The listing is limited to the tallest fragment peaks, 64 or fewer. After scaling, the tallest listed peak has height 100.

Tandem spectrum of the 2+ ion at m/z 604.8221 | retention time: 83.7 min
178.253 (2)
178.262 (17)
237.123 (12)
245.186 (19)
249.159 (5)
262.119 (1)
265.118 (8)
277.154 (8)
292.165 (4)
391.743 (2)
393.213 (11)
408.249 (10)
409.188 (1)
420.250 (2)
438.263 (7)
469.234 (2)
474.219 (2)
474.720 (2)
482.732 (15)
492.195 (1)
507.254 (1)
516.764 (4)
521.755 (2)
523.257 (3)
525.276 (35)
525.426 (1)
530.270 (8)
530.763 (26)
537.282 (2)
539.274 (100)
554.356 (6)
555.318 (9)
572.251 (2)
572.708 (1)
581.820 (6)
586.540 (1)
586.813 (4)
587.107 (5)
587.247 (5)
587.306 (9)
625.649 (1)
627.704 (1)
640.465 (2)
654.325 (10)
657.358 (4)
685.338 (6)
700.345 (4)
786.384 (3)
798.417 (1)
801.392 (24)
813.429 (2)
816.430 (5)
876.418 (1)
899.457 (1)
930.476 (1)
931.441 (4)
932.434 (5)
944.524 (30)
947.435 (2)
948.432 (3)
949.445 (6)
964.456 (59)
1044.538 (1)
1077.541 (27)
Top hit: TYKNFFYLI
Match probability: 99%
PTMs: none
Molecular formula: C62H85N11O14
Monoisotopic mass: 1207.6277 Da
Precursor mass error: +1.6 ppm
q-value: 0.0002
Ion assignments:
237.123	a2
245.186	y2
249.159	internal-YL-CO
262.119	internal-NF
265.118	b2
277.154	internal-YL
292.165	internal-YK
393.213	b3
408.249	y3
409.188	internal-NFF
474.219	b7-NH3²⁺
474.720	b7-NH3²⁺ M+1
482.732	b7²⁺
507.254	b4
530.270	b8-H2O²⁺
530.763	b8-NH3²⁺
537.282	internal-KNFF
539.274	b8²⁺
555.318	y4
572.251	internal-NFFY
654.325	b5
801.392	b6
816.430	y6
944.524	y7
947.435	b7-NH3
964.456	b7
1077.541	b8

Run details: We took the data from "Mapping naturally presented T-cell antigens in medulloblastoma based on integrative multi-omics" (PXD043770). Sample source (organism): Homo sapiens. Conditions of this sample: material: brain tumor tissue; clinical group: medulloblastoma; extract: HLA class I immunoprecipitation (W6/32). Data were acquired on peptides that had not been treated with a protease. MS/MS on Orbitrap Fusion Lumos, fragmentation by CID.